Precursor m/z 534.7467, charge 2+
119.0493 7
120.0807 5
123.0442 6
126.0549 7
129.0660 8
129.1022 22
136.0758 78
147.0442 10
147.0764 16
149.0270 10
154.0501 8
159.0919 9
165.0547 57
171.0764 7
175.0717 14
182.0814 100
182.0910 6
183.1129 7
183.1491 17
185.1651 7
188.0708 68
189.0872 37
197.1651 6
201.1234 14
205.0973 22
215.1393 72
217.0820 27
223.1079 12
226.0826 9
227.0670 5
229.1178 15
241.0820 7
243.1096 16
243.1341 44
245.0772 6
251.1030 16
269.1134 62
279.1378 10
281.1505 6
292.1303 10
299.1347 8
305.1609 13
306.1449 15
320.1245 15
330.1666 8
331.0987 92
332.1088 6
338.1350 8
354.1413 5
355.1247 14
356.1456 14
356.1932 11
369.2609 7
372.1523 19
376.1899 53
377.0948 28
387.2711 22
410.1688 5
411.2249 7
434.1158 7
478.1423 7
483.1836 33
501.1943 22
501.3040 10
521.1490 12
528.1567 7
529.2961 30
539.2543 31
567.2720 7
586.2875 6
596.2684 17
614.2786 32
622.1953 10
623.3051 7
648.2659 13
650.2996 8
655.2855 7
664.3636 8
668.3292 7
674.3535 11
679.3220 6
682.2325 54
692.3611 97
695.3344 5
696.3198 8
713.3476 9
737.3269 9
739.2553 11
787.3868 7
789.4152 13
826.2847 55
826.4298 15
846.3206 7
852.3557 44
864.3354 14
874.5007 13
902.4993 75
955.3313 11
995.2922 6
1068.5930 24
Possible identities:
1. EENQIVSSY (confidence 0.99)
Chemical formula: C45H69N11O19 | Calculated mass: 1067.4771 Da | Share of listed intensity explained: 23% | Bond coverage: 5 of 8 | Source protein: Caspase recruitment domain-containing protein 8 (CARD8, Q9Y2G2) | Position in protein: 136-144 | Precursor neutral mass: 1067.479 Da | Order not fixed by the main ion series: E1-Q4
Matched peaks:
mz,ion
136.0758,Y immonium
182.0814,y1
241.0820,b2-H2O
251.1030,y2-H2O
269.1134,y2
338.1350,y3-H2O
354.1413,int(ENQ-H2O)
355.1247,b3-H2O
356.1456,y3
356.1932,int(NQI)
372.1523,int(ENQ)
483.1836,b4-H2O
501.1943,b4
586.2875,a5
596.2684,b5-H2O
614.2786,b5
695.3344,b6-H2O
696.3198,b6-NH3
713.3476,b6

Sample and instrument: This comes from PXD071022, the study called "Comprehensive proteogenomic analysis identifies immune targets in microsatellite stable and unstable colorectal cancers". Origin (species): Homo sapiens. Sample details: material: primary tumor tissue (large intestine); clinical group: colorectal adenocarcinoma; extract: HLA class I peptides (W6/32 immunoprecipitation). Measurement was carried out with no protease digestion. The data come from Orbitrap Ascend.